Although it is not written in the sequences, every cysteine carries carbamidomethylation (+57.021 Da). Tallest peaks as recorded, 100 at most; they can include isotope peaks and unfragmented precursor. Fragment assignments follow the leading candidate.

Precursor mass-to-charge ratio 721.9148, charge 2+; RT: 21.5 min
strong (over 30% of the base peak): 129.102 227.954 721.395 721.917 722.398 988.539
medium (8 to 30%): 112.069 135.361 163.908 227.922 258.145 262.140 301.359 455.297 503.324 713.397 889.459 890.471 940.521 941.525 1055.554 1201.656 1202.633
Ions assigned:
721.917 → precursor++
129.102 → y1-H2O+
988.539 → y8+
1201.656 → y10+
713.397 → precursor-NH3++
889.459 → y7+
940.521 → b8+
262.140 → y2+
455.297 → b4+
941.525 → b8+ 13C
503.324 → y4+
258.145 → int EK
Best candidate: KLNVVEQEKIDK (prob. 0.90)
PTMs: none
Elemental formula: C63H111N17O21
Share of listed intensity explained: 50%
Backbone bonds with an ion: 5 of 11
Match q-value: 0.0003
Source protein: phosphopyruvate hydratase (Eno1, G5C546)
Protein's organism: Heterocephalus glaber
Order not fixed by the main ion series: K1-L2, N3-V4, E6-E8, K9-I10, D11-K12

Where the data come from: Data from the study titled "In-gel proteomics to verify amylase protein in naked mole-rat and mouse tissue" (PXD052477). Organisms in this study: Mus musculus and Heterocephalus glaber. Conditions of this sample: extract: in-gel tryptic digest. Protein digestion was performed with trypsin. Acquisition details: instrument Orbitrap Exploris 480, fragmentation HCD.